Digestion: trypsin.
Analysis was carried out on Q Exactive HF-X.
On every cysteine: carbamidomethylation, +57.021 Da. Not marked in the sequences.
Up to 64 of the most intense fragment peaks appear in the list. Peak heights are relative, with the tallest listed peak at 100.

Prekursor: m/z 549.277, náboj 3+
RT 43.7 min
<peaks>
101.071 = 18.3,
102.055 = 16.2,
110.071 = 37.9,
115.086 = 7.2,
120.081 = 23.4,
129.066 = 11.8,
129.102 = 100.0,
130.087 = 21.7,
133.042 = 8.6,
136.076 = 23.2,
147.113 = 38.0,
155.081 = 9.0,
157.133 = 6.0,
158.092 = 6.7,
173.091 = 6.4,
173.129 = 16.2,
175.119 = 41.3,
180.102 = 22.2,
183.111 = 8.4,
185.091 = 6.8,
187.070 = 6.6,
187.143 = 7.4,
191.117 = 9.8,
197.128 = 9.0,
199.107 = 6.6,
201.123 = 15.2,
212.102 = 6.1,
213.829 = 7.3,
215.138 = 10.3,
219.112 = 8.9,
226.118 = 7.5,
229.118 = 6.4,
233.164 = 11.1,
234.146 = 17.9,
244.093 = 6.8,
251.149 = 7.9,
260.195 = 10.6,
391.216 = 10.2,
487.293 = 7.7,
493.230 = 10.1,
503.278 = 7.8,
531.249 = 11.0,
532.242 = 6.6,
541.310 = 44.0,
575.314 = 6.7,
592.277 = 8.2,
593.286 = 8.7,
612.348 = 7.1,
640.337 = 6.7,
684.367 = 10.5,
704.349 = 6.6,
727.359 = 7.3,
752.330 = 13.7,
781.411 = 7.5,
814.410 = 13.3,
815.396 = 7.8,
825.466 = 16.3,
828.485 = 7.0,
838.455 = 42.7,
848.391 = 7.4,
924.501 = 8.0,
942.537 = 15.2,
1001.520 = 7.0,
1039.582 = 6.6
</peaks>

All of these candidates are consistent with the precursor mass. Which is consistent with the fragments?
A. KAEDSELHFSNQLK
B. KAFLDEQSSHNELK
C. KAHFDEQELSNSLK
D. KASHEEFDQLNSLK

The peptide is KAFLDEQSSHNELK (B). Matched b and y ions: 3 for A, 8 for B, 4 for C and 3 for D.

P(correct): 99%
Identified fragments: 147.11 -> y1, 260.20 -> y2, 503.28 -> y4, 640.34 -> y5, 727.36 -> y6, 814.41 -> y7, 575.31 -> b5, 704.35 -> b6, 129.10 -> y1-H2O, 130.09 -> y1-NH3, 183.11 -> b2-NH3, 815.40 -> b7-NH3, 101.07 -> imm(Q), 102.06 -> imm(E), 110.07 -> imm(H), 120.08 -> imm(F)